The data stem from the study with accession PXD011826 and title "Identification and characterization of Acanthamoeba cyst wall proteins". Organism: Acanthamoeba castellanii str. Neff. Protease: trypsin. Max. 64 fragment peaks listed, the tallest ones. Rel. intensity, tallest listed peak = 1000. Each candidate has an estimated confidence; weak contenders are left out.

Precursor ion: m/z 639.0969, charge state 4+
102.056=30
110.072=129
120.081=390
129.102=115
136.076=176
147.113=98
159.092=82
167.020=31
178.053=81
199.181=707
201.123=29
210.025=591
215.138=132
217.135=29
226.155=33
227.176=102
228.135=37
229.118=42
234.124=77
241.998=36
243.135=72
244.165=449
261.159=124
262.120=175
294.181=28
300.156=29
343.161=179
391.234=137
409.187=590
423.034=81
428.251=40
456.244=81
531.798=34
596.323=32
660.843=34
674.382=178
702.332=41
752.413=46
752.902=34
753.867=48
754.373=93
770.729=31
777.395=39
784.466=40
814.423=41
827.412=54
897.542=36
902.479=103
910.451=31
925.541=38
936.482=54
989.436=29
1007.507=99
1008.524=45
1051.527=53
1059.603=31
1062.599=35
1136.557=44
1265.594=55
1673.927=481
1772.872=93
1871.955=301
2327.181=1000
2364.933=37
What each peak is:
imm E: 102.056
imm H: 110.072
imm F: 120.081
y1-H2O: 129.102
y1: 147.113
a2: 199.181
internal LD-CO: 201.123
internal EL-CO: 215.138
y2-H2O: 226.155
b2: 227.176
internal IGG: 228.135
internal LD: 229.118
internal EL: 243.135
y2: 244.165
internal GGLD: 343.161
y3: 391.234
y6: 674.382
b21+++: 770.729
y16++: 936.482
y9: 1007.507
y10: 1136.557
y11: 1265.594
y15: 1772.872
y16: 1871.955
y21: 2327.181
Possible sequences: {"LIGGLDIVKELHEEGEFPSVFPK": "fairly confident"}
Molecular formula: C119H185N27O35; Matched intensity: 55%; Protein's organism: Acanthamoeba castellanii